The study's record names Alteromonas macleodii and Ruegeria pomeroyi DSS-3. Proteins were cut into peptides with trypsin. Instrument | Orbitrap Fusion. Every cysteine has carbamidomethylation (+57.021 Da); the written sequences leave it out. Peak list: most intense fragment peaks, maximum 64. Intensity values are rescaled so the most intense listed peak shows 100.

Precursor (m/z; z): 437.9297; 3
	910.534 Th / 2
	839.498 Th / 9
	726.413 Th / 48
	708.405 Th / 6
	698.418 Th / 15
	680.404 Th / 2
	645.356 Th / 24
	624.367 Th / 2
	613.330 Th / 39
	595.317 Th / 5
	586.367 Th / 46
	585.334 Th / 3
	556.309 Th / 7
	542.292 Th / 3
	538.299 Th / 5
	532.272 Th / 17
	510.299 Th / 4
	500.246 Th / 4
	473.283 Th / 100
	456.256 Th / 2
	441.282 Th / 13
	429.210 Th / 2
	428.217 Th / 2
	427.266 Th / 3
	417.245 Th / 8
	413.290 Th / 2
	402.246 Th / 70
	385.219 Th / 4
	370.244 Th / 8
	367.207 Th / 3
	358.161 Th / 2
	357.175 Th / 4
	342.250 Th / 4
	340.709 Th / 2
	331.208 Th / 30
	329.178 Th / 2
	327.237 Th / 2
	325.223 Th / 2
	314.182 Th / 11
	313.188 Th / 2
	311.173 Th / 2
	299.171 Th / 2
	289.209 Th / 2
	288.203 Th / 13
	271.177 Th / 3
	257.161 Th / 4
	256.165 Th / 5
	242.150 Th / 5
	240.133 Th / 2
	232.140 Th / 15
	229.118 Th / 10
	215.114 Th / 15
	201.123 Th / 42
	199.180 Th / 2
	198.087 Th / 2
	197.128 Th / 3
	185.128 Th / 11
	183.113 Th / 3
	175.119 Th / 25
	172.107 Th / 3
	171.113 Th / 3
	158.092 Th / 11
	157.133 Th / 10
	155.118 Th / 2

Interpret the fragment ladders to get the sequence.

The precursor's neutral mass is 1310.767 Da, given m/z 437.9297 and charge 3+.

Stepping through the y ions from the C-terminus, beginning from water plus a proton (19.018):
y1 175.119: +156.101 = R
y2 232.140: +57.021 = G
y3 331.208: +99.068 = V
y4 402.246: +71.038 = A
y5 473.283: +71.037 = A
y6 586.367: +113.084 = L/I
Going from the last y ion to the whole peptide (MH+): 725.41 = an unresolved gap

b series read N-terminus first; origin at a proton (1.007):
b 257.161: +256.154 = a gap consistent with K + Q
b 370.244: +113.083 = L/I
b 441.282: +71.038 = A
b 556.309: +115.027 = D
b 613.330: +57.021 = G
b 726.413: +113.083 = L/I
b 839.498: +113.085 = L/I
b 910.534: +71.036 = A

What the steps support is [256.154]LADGLLAAVGR; they leave the rest open. Read L as L or I.

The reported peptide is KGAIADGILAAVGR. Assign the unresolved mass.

- KGA: calculated 256.154, observed 256.154
Whole peptide: calculated 1310.767 Da, measured 1310.767.

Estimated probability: 99%
Assignments: y5 (473.283); y4 (402.246); b8 (726.413); y6 (586.367); b7 (613.330); y3 (331.208); y1 (175.119); y2-17 (215.114); a8 (698.418); y2 (232.140); b5 (441.282); AI internal (185.128); y1-17 (158.092); y3-17 (314.182); AI-28 internal (157.133); b9 (839.498); b4 (370.244); b6 (556.309); b8-18 (708.405); GAI internal (242.150); AIA internal (256.165); b6-18 (538.299); b7-18 (595.317); a4 (342.250); b3 (257.161); IADG internal (357.175); y4-17 (385.219); a7 (585.334); GI internal (171.113); GAIA internal (313.188); a5 (413.290); AAVG internal (299.171); b10 (910.534); y5-17 (456.256); b3-17 (240.133)